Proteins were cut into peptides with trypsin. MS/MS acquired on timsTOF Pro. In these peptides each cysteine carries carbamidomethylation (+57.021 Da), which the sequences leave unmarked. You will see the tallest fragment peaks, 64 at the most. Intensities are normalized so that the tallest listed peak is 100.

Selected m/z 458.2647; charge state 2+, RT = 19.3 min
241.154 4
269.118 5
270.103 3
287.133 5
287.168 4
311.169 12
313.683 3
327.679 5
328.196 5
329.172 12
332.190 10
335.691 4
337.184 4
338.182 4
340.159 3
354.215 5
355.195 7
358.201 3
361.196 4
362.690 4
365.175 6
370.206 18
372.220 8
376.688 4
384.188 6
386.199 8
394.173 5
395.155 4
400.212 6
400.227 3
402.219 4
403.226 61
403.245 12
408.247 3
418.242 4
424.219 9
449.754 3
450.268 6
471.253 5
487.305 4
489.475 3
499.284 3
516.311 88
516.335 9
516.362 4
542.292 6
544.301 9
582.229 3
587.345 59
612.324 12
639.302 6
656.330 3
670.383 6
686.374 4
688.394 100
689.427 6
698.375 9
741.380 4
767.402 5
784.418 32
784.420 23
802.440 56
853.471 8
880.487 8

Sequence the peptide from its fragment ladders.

Precursor: m/z 458.2647; charge: 2+; neutral mass: 914.515 Da.

The y series is read from the C-terminus and starts from water plus a proton (19.018):
y ion 332.190: +313.172 = a stretch of undetermined residues
y ion 403.226: +71.036 = A
y ion 516.311: +113.085 = L/I
y ion 587.345: +71.034 = A
y ion 688.394: +101.049 = T
y ion 802.440: +114.046 = N
Whole peptide (MH+) minus the last y ion: 113.08 = L/I

b ladder, starting at 1.007 for a proton, read from the N-terminus:
b ion 400.212: +399.205 = a stretch of undetermined residues
b ion 698.375: +298.163 = a stretch of undetermined residues
End of the b ladder to MH+ - H2O: 199.14 = a gap, perhaps A + K

From b 698.375, y 332.190 and the neutral mass: 114.04 = N

Partial sequence: LNTALAN[199.14 Da]. Any L could be I.

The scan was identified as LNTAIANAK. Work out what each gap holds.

- AK: calculated 199.132, observed 199.14
The peptide's calculated mass is 914.519 Da.

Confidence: confident
What each peak is: y3 (332.190) | y4 (403.226) | y5 (516.311) | y6 (587.345) | y7 (688.394) | y8 (802.440) | b4 (400.212) | b7 (698.375) | y4-NH3 (386.199) | y5-NH3 (499.284) | y7-H2O (670.383) | y7-H2O^2 (335.691) | y8-H2O (784.420) | b3-H2O (311.169) | a4 (372.220) | precursor-NH3^2 (449.754) | internal NTA (287.133) | internal AIAN (370.206)